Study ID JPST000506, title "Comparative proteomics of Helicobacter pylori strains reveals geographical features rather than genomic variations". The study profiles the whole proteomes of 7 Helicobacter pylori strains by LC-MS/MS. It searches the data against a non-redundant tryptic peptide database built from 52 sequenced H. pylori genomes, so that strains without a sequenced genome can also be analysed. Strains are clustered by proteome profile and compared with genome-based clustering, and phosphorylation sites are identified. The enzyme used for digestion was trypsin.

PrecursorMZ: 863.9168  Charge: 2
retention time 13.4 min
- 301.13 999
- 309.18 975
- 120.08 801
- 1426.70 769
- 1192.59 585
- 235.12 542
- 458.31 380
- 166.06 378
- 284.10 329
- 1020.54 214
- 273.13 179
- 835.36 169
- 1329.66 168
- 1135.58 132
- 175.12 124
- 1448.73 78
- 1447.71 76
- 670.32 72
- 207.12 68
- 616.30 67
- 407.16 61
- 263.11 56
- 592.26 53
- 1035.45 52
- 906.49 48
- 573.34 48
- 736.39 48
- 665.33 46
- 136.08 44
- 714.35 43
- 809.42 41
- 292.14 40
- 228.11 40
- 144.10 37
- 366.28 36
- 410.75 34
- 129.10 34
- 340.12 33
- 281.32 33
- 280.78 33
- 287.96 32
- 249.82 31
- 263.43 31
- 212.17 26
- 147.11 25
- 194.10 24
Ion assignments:
  175.12 y1
  458.31 y4
  573.34 y5
  736.39 y6
  906.49 y8
  1020.54 y9
  1135.58 y10
  1192.59 y11
  1329.66 y12
  665.33 y12++
  1426.70 y13
  301.13 b2
  592.26 b5
  273.13 a2
  207.12 int HP-CO
  235.12 int HP
  292.14 int PHG
  407.16 int PHGD
  136.08 Y immonium
Interpretation: YHPHGDNAVYDALVR (confidence 99%)
Calculated monoisotopic mass: 1725.8223 Da
Mass error: -1.9 ppm
Explained intensity: 56%
Bonds covered: 10 of 14
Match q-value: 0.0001
Species: Helicobacter pylori
Precursor neutral mass: 1725.819 Da
Order not fixed by the main ion series: Y1-H2, A8-V9, A12-V14